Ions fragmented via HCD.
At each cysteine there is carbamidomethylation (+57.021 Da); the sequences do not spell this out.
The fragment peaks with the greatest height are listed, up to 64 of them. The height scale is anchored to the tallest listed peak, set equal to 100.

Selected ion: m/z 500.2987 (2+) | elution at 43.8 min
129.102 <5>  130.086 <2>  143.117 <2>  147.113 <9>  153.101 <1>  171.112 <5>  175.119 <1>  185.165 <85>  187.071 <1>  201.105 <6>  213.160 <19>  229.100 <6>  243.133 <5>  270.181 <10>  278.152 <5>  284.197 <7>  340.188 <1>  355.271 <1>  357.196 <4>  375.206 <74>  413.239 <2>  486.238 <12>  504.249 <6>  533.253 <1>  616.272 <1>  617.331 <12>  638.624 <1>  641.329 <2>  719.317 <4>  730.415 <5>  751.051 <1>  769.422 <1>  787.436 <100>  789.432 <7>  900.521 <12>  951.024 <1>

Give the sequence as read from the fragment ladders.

Converting the precursor at m/z 500.2987 (2+) to neutral mass gives 998.583 Da.

y ladder, read from the C-terminal end, beginning with water plus a proton (19.018):
y1 147.113: +128.095 = K
y2 278.152: +131.039 = M
y3 375.206: +97.054 = P
y4 504.249: +129.043 = E
y5 617.331: +113.082 = L/I
y6 730.415: +113.084 = L/I
y7 787.436: +57.021 = G
y8 900.521: +113.085 = L/I
Last y ion to MH+: 99.07 = V

Series: b; read from: N-terminus; start: a proton (1.007):
b2 213.160: +212.153 = maybe L/I + V; order not shown
b3 270.181: +57.021 = G

matched_peptide = VIGLLEPMK; calculated_mass = 998.583 Da. Telling L from I takes more than these masses.

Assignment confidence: near certain, 99%
What each peak is:
147.11 → y1
278.15 → y2
375.21 → y3
504.25 → y4
617.33 → y5
730.42 → y6
787.44 → y7
900.52 → y8
213.16 → b2
270.18 → b3
129.10 → y1-H2O
130.09 → y1-NH3
486.24 → y4-H2O
357.20 → y6-NH3++
769.42 → y7-H2O
185.17 → a2
143.12 → internal IG-CO
171.11 → internal IG
201.11 → internal PM-CO
229.10 → internal PM
243.13 → internal LE
284.20 → internal IGL
340.19 → internal LEP
413.24 → internal GLLE